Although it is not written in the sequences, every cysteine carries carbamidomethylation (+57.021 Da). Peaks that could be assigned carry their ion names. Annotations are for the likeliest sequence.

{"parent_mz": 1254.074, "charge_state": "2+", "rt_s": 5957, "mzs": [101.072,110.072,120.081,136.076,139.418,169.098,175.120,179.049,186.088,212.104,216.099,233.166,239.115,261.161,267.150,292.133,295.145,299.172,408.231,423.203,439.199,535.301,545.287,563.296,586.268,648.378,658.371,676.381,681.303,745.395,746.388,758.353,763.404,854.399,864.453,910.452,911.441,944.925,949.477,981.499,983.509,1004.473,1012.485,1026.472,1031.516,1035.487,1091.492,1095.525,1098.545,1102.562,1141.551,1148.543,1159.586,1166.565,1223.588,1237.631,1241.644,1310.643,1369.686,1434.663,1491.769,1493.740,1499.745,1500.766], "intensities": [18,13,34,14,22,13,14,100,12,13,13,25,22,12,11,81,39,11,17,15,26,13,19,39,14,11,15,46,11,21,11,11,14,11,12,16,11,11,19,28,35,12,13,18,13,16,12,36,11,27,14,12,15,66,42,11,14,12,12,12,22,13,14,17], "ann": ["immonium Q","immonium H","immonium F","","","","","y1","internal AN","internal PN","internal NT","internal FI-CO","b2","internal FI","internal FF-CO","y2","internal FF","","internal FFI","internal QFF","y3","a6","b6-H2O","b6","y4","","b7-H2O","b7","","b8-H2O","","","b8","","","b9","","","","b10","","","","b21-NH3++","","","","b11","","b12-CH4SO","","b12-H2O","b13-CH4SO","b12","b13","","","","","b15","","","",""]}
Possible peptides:
- HTGPGILSM[+15.9949]ANAGPNTNGSQFFIC: very high
Elemental formula: C107H163N31O35S2 | Explained intensity: 68% | Backbone bonds with an ion: 14 of 23 | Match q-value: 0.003 | Organism: Homo sapiens | Cleavage: one end was not made by the enzyme | Stretches of unproven order: H1-T2, G3-I6, P14-N15, T16-Q20

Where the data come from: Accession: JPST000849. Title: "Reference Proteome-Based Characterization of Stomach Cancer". The sample was taken from Homo sapiens. The peptides come from proteins digested with trypsin. The instrument in this experiment was Q Exactive; ions were fragmented by HCD.